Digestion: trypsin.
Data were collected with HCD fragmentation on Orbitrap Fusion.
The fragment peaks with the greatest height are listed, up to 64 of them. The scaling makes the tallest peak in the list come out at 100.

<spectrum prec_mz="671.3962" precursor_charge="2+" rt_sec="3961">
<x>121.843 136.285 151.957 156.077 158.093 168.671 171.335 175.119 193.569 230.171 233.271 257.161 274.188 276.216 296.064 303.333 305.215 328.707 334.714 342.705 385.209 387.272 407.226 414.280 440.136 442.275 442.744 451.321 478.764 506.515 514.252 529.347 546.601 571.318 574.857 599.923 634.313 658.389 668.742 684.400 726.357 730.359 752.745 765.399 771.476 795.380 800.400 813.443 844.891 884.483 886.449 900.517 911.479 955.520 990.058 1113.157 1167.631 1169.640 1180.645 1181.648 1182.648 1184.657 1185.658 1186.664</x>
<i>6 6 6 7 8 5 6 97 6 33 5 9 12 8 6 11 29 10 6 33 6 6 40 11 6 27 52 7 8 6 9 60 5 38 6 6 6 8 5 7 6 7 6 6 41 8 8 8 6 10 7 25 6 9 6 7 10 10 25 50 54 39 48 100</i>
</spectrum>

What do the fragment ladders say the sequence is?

The 2+ precursor ion, m/z 671.3962, has neutral mass 1340.778 Da.

Reading from the C-terminal end, the y series starts at water plus a proton (19.018):
y1 175.119: +156.101 = R
y2 274.188: +99.069 = V
y3 387.272: +113.084 = L/I
y5 529.347: +142.075 = a gap consistent with A + A
y6 658.389: +129.042 = E
y7 771.476: +113.087 = L/I
y8 900.517: +129.041 = E
What remains between the final y ion and the whole peptide (MH+)? 441.27 = H with the terminal +304.21

Here is the b series, read from the N-terminus and starting from a proton (1.007):
b1 442.275: +441.268 = H with the terminal +304.21
b2 571.318: +129.043 = E
b3 684.400: +113.082 = L/I
b4 813.443: +129.043 = E
b5 884.483: +71.040 = A
b6 955.520: +71.037 = A
From the final b ion to the whole peptide (MH+ minus water): 368.25 = a gap of unknown composition

The matched peptide reads [TMTpro]-HEIEAAIVR and has a calculated mass of 1340.774 Da. Note that the steps do not separate L from I.

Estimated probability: 99%
Annotated peaks: 175.119 = y1, 529.347 = y5, 442.744 = b5^2, 771.476 = y7, 407.226 = b4^2, 571.318 = b2, 305.215 = tag ion, 442.275 = b1, 900.517 = y8, 274.188 = y2, 414.280 = a1, 884.483 = b5, 955.520 = b6, 257.161 = y2-17, 658.389 = y6, 813.443 = b4, 158.093 = y1-17, 684.400 = b3, 387.272 = y3, 385.209 = int(IEAA)